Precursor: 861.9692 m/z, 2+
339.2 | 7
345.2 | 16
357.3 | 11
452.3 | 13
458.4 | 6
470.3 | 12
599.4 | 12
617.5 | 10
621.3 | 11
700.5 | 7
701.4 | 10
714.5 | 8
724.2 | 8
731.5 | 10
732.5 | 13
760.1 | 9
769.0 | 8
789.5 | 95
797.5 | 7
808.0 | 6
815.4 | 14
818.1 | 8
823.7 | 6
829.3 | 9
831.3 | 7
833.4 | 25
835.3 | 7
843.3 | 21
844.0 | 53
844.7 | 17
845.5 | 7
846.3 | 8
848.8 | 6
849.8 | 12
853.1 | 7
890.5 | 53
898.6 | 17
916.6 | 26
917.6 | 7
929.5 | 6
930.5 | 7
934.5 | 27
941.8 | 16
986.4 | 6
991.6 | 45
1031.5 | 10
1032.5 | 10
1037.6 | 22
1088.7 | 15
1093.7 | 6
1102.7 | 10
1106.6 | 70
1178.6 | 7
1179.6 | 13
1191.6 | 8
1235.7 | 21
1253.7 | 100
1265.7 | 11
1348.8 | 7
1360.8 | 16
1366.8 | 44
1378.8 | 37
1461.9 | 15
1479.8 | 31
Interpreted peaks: y3 345.2, y4 458.4, y5 621.3, y7 789.5, y8 890.5, y9 991.6, y10 1106.6, y11 1253.7, y12 1366.8, y14^2 769.0, b4 357.3, b5 470.3, b6 617.5, b7 732.5, b8 833.4, b9 934.5, b10 1031.5, b11 1102.7, b12 1265.7, b13 1378.8, b14 1479.8, y11-H2O 1235.7, y12-H2O 1348.8, y14-H2O^2 760.1, b4-H2O 339.2, b5-H2O 452.3, b6-H2O 599.4, b7-H2O 714.5, b8-H2O 815.4, b9-H2O 916.6, b13-H2O 1360.8, p-H2O^2 853.1, b9-H2O+i 917.6
Leading candidate: SVAVLFDTTPAYLTPK
Chance of being right: 99%
Mods: none | Molecular formula: C81H127N17O24 | Calculated monoisotopic mass: 1721.9240 Da | Cleavages seen: 12 of 15 | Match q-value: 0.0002 | Order not fixed by the main ion series: S1-V2, A3-V4, P15-K16

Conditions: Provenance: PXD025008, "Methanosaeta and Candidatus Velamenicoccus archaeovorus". Conditions of this sample: run type: fraction series; organism: Methanosaeta and Candidatus Velamenicoccus archaeovorus (enrichment culture); material: cells; medium: methanogenic medium with limonene as carbon source; extract: 10 000 S pellet (10kS cells); fraction: gel slice 01. The digesting enzyme was trypsin. Data were collected with CID fragmentation on LTQ Orbitrap Velos. Fragments were measured at unit resolution, so match them within 0.5 m/z.